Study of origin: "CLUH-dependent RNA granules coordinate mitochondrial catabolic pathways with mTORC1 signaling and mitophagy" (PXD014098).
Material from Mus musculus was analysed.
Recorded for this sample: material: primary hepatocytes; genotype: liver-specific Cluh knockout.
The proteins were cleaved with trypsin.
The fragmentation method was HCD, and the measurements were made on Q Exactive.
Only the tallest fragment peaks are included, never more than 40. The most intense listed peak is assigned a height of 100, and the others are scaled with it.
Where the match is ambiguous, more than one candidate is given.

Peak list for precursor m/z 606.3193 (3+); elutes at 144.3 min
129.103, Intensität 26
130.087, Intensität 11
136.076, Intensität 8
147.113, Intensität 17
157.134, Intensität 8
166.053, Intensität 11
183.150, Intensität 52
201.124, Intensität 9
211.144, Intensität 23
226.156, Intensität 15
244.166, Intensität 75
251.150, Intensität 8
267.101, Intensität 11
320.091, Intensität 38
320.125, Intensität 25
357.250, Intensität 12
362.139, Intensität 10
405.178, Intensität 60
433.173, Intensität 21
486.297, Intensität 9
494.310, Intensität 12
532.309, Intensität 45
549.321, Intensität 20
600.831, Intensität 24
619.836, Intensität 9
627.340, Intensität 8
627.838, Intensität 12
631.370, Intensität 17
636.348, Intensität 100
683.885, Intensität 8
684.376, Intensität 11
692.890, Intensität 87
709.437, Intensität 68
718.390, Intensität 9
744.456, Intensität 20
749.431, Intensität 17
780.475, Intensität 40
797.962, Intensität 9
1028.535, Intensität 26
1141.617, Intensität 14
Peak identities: 636.348 is y11(2+), 692.890 is y12(2+), 244.166 is y2, 405.178 is a4, 183.150 is internal PL-CO, 532.309 is y14(3+), 320.091 is b3, 129.103 is y1-H2O, 600.831 is y10(2+), 211.144 is internal PL, 433.173 is b4, 744.456 is y6, 749.431 is y13(2+), 147.113 is y1, 631.370 is y5, 226.156 is y2-H2O, 494.310 is y4, 627.838 is y11-NH3(2+), 357.250 is y3, 684.376 is y12-NH3(2+), 130.087 is y1-NH3, 362.139 is internal C(triox)PL, 486.297 is y8(2+), 797.962 is y14(2+), 251.150 is internal LH, 683.885 is y12-H2O(2+), 627.340 is y11-H2O(2+)
Putative peptide: AC(triox)PLLANDNILHHLPK 85%
Mods: trioxidation on C2 | Formula: C79H129N23O24S | Theoretical neutral mass: 1815.9302 Da | Error: +3.3 ppm